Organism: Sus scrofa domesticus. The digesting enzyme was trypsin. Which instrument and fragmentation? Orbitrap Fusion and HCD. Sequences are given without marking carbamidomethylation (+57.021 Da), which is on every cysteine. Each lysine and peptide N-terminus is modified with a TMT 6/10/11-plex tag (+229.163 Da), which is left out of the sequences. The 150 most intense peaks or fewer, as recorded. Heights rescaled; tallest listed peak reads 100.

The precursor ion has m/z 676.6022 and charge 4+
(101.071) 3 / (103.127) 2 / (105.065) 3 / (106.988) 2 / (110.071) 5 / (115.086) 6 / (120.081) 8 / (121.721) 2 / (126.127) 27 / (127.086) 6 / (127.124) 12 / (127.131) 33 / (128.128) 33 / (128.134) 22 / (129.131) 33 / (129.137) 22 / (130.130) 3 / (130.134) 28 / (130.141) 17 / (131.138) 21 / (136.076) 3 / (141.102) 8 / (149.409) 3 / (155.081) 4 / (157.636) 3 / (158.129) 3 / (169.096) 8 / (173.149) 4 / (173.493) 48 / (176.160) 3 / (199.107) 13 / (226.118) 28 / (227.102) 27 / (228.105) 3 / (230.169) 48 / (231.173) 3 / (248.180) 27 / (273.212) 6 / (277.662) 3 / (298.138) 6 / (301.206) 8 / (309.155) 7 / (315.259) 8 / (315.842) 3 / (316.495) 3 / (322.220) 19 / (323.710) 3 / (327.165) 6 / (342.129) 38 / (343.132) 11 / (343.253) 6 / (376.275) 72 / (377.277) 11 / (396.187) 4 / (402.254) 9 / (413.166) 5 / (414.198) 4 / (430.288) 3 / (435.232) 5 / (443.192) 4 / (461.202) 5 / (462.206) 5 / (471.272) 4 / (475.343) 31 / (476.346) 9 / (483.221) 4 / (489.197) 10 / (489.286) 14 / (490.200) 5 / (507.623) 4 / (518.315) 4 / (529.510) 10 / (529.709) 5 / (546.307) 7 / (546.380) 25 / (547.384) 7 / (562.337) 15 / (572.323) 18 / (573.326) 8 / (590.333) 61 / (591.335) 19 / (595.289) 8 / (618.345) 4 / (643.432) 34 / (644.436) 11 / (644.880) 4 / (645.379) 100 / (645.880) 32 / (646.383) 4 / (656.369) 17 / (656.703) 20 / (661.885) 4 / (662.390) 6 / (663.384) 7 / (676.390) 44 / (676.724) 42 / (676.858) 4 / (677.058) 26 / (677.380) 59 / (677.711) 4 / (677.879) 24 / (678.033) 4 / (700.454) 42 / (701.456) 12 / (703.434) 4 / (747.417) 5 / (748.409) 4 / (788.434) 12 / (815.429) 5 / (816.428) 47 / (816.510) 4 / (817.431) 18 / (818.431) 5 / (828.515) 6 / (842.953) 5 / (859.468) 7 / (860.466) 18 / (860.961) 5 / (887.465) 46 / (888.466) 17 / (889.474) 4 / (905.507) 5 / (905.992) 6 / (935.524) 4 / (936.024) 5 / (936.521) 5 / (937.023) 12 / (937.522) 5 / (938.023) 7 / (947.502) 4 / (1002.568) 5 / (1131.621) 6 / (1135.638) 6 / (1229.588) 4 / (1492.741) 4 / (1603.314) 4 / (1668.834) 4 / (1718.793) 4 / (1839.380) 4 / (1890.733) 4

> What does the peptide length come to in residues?
It has 22 residues.

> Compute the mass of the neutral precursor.
(m/z − 1.00728) × 4 = 2702.380 Da.

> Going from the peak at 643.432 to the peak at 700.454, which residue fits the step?
A gap of 57.022 fits glycine (G), residue mass 57.021.

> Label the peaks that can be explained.
376.275 -> y1, 475.343 -> y2, 546.380 -> y3, 643.432 -> y4, 322.220 -> y4++, 700.454 -> y5, 828.515 -> y6, 1002.568 -> y8, 301.206 -> b1, 402.254 -> b2, 489.286 -> b3, 590.333 -> b4, 816.428 -> b6, 887.465 -> b7, 471.272 -> b3-H2O, 572.323 -> b4-H2O, 273.212 -> a1, 562.337 -> a4, 788.434 -> a6, 859.468 -> a7, 127.086 -> int GP-CO, 141.102 -> int AP-CO, 155.081 -> int GP, 169.096 -> int AP, 199.107 -> int TP, 226.118 -> int PQ, 227.102 -> int PE, 298.138 -> int PEA, 309.155 -> int PQT-H2O, 327.165 -> int PQT, 342.129 -> int PED, 413.166 -> int APED, 414.198 -> int PQTS, 489.197 -> int PEDF, 101.071 -> immonium Q, 120.081 -> immonium F, 230.169 -> whole tag, 126.127 -> reporter ion, 127.124 -> reporter ion, 127.131 -> reporter ion, 128.128 -> reporter ion, 128.134 -> reporter ion, 129.131 -> reporter ion, 129.137 -> reporter ion, 130.130 -> reporter ion, 130.134 -> reporter ion, 130.141 -> reporter ion, 131.138 -> reporter ion, 228.105 -> int PE iso1, 231.173 -> whole tag iso1, 343.132 -> int PED iso1, 377.277 -> y1 iso1, 476.346 -> y2 iso1, 490.200 -> int PEDF iso1, 547.384 -> y3 iso1, 573.326 -> b4-H2O iso1, 591.335 -> b4 iso1, 644.436 -> y4 iso1, 701.456 -> y5 iso1, 817.431 -> b6 iso1, 818.431 -> b6 iso2, 888.466 -> b7 iso1, 889.474 -> b7 iso2

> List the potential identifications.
{"ATSTPEAPEDFPQTSSQGPAVK": "99%"}

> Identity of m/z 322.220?
m/z 322.220 is due to y4++, that is, the last 4 residues (PAVK), charge 2+.

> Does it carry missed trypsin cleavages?
Missed sites: 0.